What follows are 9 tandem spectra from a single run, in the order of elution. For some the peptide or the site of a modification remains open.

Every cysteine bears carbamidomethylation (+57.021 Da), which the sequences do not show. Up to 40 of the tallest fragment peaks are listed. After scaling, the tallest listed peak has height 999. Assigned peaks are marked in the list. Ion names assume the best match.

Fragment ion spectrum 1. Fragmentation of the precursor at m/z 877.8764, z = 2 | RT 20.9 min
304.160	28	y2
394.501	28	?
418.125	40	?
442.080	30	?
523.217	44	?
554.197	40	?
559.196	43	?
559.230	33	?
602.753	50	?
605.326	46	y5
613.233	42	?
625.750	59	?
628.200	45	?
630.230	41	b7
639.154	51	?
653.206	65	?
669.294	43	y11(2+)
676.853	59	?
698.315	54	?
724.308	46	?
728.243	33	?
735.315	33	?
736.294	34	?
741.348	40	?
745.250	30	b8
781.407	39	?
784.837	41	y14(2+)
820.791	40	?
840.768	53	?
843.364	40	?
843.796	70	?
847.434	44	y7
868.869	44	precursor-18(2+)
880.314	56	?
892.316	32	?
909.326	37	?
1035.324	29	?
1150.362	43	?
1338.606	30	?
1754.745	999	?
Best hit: ADSSGPDDYNQTLSER
Conf.: 85%
Also possible: other - 15%
Modifications: none
Intensity explained: 12%
Backbone bonds with an ion: 7 of 15
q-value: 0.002
Source protein: Outer membrane protein (CCNA_00201, A0A0H3C5D4)
Position in protein: 157-172
Cleavage: one end was not made by the enzyme

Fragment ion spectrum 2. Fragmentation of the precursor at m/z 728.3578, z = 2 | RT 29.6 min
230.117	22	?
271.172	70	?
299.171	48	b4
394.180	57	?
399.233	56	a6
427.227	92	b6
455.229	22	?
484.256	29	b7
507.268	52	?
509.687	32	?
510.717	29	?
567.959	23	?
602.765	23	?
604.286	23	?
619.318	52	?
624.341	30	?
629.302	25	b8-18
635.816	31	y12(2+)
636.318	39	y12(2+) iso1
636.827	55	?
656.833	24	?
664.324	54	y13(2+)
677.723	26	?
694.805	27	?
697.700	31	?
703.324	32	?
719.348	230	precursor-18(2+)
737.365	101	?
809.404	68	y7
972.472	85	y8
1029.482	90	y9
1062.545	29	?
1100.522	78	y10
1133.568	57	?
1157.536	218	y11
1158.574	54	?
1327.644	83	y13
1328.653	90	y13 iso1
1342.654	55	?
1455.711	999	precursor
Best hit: GAGLGAGYADDVYVK
Conf.: 99%
Modifications: none
Intensity explained: 71%
Backbone bonds with an ion: 7 of 14
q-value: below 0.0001
Source protein: Alanine dehydrogenase (CCNA_03689, A0A0H3CC84)
Position in protein: 38-52
Cleavage: one end was not made by the enzyme

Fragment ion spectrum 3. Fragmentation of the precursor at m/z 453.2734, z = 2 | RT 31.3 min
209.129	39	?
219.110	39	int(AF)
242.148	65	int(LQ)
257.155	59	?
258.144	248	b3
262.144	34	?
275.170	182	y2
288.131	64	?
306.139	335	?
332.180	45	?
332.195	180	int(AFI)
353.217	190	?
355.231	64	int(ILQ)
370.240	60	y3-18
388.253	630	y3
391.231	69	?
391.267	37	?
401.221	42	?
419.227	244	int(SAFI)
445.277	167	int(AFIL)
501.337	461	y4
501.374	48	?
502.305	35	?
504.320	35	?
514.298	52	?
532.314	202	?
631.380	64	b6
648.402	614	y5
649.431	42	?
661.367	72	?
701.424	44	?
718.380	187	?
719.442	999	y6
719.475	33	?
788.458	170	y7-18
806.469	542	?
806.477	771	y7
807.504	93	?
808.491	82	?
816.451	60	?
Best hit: VSAFILQK
Conf.: 99%
Modifications: none
Intensity explained: 67%
Backbone bonds with an ion: 6 of 7
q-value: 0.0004
Source protein: Chaperone protein DnaK (dnaK, P20442)
Position in protein: 115-122
Cleavage: one end was not made by the enzyme

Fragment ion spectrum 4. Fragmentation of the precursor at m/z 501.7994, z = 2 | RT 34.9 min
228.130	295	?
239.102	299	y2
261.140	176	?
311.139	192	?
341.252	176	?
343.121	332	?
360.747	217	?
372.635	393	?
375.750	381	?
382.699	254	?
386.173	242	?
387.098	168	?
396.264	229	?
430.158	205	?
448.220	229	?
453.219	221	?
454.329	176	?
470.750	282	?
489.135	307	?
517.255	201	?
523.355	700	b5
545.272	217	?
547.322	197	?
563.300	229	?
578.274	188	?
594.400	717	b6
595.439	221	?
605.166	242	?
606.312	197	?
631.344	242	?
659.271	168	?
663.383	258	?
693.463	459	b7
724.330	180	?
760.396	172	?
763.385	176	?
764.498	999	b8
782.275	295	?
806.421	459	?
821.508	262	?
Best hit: KPIIAAVAGY
Conf.: 65%
Also possible: other - 35%

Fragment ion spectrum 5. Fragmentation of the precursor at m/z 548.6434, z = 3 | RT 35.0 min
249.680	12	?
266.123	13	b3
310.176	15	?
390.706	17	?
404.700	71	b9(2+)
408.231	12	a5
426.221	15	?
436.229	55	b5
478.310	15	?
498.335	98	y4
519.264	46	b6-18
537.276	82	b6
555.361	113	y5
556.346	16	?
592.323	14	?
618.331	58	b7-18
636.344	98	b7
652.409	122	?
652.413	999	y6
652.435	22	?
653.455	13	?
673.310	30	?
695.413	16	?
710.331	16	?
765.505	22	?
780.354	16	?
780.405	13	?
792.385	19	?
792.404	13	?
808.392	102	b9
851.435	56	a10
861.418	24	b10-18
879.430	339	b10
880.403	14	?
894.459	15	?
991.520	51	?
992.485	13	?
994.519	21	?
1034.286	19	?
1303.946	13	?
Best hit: AGHAVTVN(deam)GAIPGPLIR
Conf.: 95%
Modifications: deamidation on N8
Intensity explained: 80%
Backbone bonds with an ion: 9 of 16
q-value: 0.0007
Source protein: Multicopper oxidase PcoA (CCNA_01015, A0A0H3C598)
Position in protein: 59-75

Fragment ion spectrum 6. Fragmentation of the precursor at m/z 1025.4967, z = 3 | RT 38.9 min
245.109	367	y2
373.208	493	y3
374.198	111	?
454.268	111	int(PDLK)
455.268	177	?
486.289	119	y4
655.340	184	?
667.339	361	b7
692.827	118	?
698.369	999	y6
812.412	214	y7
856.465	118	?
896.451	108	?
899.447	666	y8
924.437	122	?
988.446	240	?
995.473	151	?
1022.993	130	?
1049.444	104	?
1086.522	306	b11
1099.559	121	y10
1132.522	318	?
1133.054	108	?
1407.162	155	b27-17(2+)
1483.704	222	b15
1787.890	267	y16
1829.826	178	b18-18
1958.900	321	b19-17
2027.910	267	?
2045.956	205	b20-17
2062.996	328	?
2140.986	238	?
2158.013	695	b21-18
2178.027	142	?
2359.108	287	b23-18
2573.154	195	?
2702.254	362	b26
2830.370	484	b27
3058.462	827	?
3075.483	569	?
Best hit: APSPSQVNTGFSNPVSNYQSISNPDLKPE
Conf.: 90%
Modifications: none
Intensity explained: 60%
Backbone bonds with an ion: 11 of 28
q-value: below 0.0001
Source protein: TonB-dependent outer membrane channel HutA (hutA, A0A0H3CA06)
Position in protein: 495-523
Cleavage: one end was not made by the enzyme

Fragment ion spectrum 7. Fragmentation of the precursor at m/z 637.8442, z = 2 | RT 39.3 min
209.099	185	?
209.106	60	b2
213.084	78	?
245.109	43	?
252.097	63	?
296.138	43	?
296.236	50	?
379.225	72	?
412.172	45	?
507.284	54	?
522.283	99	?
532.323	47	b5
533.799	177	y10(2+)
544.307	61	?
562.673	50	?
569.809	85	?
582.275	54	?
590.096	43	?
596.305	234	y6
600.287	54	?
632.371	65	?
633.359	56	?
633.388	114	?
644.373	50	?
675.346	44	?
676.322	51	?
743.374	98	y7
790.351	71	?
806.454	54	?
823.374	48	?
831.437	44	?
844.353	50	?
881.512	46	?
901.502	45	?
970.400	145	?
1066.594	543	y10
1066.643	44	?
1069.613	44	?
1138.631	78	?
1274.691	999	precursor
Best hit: HAPLLFFTSGGK
Conf.: 60%
Also possible: other - 40%

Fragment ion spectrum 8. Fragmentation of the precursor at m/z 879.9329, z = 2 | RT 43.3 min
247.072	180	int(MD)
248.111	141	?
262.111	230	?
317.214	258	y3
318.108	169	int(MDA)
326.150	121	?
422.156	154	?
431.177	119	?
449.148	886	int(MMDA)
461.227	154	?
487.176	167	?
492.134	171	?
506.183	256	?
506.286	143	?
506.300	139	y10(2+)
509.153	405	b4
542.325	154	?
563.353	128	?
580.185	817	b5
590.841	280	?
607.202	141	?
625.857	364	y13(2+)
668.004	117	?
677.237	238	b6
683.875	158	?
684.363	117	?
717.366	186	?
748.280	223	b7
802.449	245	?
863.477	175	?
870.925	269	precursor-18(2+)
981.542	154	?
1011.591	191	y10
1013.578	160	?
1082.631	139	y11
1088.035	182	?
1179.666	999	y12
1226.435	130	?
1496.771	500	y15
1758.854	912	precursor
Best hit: MMMDAPAPLDANAIVAK
Conf.: 90%
Modifications: none
Intensity explained: 63%
Backbone bonds with an ion: 6 of 16
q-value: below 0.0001
Source protein: PiuB-related membrane protein (CCNA_03616, A0A0H3CDU1)
Position in protein: 286-302
Cleavage: one end was not made by the enzyme

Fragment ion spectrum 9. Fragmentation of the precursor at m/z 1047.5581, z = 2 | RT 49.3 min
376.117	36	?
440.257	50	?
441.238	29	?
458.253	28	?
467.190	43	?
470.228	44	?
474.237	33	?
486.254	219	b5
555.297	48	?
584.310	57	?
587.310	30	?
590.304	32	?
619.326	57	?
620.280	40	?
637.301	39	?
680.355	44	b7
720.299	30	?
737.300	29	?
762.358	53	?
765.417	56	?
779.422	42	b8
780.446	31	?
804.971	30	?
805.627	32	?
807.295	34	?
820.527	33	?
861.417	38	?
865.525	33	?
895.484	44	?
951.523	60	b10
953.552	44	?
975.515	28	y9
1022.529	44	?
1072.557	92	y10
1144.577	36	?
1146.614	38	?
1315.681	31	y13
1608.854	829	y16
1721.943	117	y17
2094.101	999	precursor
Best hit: TGVDLPPVTAAPSSDLN(deam)GLLR
Conf.: 70%
Also possible: other - 30%

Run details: Source organism: Caulobacter vibrioides NA1000. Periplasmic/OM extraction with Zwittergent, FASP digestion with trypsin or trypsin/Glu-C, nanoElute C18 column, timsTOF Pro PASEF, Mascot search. Sample conditions: strain: NA1000; medium: PYE. Proteolysis was carried out with trypsin. Data acquired on timsTOF Pro.